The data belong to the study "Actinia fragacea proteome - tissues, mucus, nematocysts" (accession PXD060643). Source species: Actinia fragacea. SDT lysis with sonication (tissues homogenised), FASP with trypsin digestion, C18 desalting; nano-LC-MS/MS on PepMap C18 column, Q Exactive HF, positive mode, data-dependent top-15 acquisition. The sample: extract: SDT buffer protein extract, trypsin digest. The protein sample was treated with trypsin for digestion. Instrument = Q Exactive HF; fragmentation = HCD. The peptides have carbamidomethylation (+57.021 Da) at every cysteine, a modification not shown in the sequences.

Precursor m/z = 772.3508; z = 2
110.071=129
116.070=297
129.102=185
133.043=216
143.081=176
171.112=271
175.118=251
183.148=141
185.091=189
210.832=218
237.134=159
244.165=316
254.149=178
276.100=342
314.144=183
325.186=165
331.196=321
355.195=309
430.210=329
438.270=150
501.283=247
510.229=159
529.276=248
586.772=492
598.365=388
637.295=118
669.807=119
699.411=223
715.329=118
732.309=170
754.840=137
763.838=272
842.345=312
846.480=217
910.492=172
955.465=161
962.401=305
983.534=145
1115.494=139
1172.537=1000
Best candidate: NGNCDHFTPVLNR
How sure: 0.99
Chemical formula: C64H98N22O21S; Theoretical neutral mass: 1542.6998 Da; Precursor mass error: -8.2 ppm; Bonds covered: 6 of 12; Protein match: Metalloendopeptidase (LOC116301183, A0A6P8IH27); Residues: 593-605; Neutral mass: 1542.687 Da
Peak identities:
m/z 110.071: imm. H
m/z 133.043: imm. C(cam)
m/z 175.118: y1
m/z 598.365: y5
m/z 699.411: y6
m/z 715.329: y12 2+
m/z 763.838: prec-NH3 2+
m/z 846.480: y7
m/z 983.534: y8